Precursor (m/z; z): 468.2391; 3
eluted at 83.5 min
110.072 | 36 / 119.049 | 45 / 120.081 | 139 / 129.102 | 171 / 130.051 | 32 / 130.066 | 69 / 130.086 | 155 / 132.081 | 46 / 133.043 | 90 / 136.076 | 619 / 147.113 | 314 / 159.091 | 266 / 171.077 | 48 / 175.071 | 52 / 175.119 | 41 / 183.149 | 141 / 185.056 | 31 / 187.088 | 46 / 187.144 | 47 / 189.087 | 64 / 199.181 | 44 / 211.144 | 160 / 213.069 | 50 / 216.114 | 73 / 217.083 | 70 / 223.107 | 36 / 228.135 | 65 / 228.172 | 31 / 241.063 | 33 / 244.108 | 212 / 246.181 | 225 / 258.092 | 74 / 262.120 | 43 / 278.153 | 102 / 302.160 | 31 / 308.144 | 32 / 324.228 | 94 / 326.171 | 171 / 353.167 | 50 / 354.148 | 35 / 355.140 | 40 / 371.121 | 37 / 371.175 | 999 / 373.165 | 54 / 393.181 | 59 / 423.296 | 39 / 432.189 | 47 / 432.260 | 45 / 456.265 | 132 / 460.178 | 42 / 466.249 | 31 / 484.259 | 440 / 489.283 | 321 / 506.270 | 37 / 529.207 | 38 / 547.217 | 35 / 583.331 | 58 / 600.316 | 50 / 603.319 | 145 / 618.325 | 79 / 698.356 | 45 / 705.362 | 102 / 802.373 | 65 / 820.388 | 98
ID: C(cam)PLLVDSEGWVK
Probability: 99%
Close rivals: none in contention
Modified residues: carbamidomethylation on C1
Calculated monoisotopic mass: 1401.6962 Da
Matched intensity: 66%
Bond coverage: 10 of 11
Observed mass: 1401.695 Da
Order not shown by the fragments: C1-P2
Peak identities: 129.102 = y1-H2O+, 130.086 = y1-NH3+, 133.043 = a1+, 147.113 = y1+, 159.091 = Imm-W, 183.149 = internal-PL-CO, 189.087 = internal-SE-CO, 211.144 = internal-PL, 216.114 = internal-GW-CO, 217.083 = internal-SE, 228.172 = y2-H2O+, 244.108 = internal-GW, 246.181 = y2+, 258.092 = b2+, 324.228 = internal-PLL, 353.167 = b3-H2O+, 371.175 = b3+, 423.296 = internal-PLLV, 432.260 = y3+, 456.265 = a4+, 466.249 = b4-H2O+, 484.259 = b4+, 489.283 = y4+, 583.331 = b5+, 600.316 = y5-H2O+, 618.325 = y5+, 698.356 = b6+, 705.362 = y6+, 802.373 = y7-H2O+, 820.388 = y7+

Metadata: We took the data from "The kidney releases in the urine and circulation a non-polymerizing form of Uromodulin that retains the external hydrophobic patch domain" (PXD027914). Organism of origin: Homo sapiens. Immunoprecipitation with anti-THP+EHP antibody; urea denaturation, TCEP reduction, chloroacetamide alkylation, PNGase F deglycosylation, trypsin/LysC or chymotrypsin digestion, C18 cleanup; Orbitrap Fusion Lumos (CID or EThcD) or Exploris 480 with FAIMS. Recorded for this sample: material: urine; method: Orbitrap Exploris 480, FAIMS 3 compensation voltages, 180 min gradient. Proteins were digested with trypsin. Peptide fragmentation: HCD.